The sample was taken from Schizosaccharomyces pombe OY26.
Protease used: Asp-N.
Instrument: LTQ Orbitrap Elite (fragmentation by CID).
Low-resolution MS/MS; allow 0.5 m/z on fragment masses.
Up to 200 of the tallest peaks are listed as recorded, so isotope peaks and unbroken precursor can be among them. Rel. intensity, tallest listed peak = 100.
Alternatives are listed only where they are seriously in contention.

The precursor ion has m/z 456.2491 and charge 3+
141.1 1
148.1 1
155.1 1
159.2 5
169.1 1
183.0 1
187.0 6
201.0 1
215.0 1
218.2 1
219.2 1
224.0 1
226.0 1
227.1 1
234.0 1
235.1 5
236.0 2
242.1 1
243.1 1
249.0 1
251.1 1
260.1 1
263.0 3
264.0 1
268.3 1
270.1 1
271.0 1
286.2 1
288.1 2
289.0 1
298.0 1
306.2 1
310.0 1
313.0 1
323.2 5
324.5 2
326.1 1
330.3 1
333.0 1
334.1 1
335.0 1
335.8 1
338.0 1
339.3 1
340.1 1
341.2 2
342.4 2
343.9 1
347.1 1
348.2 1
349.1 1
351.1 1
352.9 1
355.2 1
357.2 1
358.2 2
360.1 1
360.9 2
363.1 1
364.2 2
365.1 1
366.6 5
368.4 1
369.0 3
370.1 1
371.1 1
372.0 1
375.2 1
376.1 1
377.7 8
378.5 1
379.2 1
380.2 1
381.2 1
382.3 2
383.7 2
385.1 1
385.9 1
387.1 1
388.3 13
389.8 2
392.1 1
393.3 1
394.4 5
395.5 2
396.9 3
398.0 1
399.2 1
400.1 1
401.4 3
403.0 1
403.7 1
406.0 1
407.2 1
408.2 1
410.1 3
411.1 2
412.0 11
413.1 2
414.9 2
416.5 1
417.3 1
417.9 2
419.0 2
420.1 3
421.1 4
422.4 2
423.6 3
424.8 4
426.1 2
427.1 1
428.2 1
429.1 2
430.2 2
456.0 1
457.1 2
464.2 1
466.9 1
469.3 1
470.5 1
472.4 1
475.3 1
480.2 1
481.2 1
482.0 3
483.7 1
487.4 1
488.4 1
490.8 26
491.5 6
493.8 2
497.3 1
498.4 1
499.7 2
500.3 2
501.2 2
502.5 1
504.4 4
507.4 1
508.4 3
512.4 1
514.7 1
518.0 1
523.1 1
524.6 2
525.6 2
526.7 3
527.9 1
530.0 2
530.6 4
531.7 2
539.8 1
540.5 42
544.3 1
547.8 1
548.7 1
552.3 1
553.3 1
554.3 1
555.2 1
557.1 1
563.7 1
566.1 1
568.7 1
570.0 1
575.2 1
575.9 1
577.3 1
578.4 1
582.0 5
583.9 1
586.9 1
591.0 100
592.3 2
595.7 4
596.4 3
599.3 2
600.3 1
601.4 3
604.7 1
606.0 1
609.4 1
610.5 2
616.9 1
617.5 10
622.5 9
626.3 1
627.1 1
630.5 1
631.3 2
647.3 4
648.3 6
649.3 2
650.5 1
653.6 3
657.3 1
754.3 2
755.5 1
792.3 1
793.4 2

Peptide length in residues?
A total of 12 residues.

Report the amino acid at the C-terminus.
E = glutamate.

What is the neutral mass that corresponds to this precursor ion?
Neutral mass: 1365.725 Da; formula: (m/z − 1.00728) × 3.

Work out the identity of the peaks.
504.4 y4, 617.5 y5, 490.8 y8^2+, 540.5 y9^2+, 591.0 y10^2+, 288.1 b3, 412.0 y11-H2O^3+, 159.2 a2

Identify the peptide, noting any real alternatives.
DATVILHLREAE (confidence 0.99)

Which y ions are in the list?
y4, y5, y8, y9 and y10.

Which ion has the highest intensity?
m/z 591.0 is labelled y10^2+, which refers to the last 10 residues (TVILHLREAE), charge 2+.